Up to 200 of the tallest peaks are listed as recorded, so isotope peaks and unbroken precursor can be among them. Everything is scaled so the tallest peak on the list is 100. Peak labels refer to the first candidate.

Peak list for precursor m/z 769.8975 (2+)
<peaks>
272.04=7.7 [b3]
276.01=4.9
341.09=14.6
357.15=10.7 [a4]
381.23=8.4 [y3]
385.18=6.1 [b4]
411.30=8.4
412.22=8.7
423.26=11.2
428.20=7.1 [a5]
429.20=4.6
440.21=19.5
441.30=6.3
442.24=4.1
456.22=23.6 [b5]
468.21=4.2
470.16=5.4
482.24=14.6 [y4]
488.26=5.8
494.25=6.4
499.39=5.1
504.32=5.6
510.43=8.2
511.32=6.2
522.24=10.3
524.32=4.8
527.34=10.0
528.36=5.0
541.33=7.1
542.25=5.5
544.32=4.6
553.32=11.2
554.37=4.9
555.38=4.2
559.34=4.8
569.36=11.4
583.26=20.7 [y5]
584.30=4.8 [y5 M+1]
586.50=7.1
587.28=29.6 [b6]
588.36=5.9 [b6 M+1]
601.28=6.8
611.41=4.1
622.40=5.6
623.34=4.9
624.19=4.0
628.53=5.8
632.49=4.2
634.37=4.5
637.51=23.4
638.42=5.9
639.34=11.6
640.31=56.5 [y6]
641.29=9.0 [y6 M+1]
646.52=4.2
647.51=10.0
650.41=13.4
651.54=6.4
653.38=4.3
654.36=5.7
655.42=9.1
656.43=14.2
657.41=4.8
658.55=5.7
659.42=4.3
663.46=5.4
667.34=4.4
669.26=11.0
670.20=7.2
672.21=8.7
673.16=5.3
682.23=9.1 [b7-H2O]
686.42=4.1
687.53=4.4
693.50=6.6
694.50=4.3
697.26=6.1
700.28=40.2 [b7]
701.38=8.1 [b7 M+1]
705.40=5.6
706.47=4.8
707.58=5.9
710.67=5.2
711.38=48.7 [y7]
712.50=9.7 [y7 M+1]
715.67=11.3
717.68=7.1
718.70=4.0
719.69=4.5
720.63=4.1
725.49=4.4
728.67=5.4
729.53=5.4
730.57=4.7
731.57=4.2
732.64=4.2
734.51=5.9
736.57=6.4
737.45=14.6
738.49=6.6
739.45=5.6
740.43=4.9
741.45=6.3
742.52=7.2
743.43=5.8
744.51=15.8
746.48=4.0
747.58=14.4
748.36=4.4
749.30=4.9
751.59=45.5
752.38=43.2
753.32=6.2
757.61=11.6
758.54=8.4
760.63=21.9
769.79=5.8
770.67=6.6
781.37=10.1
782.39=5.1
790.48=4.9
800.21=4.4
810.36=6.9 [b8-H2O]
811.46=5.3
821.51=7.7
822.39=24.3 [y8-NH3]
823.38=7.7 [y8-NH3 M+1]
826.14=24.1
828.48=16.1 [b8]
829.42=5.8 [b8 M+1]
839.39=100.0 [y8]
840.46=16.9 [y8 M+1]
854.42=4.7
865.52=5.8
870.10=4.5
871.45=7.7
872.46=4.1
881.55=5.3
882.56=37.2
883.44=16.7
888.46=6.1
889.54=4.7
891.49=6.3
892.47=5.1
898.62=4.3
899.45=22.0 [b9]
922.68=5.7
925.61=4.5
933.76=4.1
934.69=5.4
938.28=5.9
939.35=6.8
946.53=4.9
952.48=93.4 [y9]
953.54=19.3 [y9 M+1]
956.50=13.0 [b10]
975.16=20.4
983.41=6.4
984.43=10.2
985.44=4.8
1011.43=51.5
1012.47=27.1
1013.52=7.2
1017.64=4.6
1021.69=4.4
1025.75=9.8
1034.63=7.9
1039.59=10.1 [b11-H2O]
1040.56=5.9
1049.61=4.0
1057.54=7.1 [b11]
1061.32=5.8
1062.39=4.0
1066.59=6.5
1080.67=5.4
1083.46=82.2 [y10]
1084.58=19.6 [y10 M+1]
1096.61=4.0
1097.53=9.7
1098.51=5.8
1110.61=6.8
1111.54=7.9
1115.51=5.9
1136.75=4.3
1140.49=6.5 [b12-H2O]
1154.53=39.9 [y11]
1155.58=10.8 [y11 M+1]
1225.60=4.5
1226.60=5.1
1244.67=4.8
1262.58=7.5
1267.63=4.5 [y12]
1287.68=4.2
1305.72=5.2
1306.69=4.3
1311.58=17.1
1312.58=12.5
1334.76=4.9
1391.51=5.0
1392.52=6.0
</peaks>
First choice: VGDLAMIQAGTTFSK, probability 99%
Mods: none
Molecular formula: C67H111N17O22S
Observed mass: 1537.780 Da
Residues whose order the peaks leave open: V1-D3, F13-K15

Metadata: Peptides were produced with trypsin as the protease. Instrument: LTQ Orbitrap Velos; fragmentation: CID. Low-resolution MS/MS; allow 0.5 m/z on fragment masses.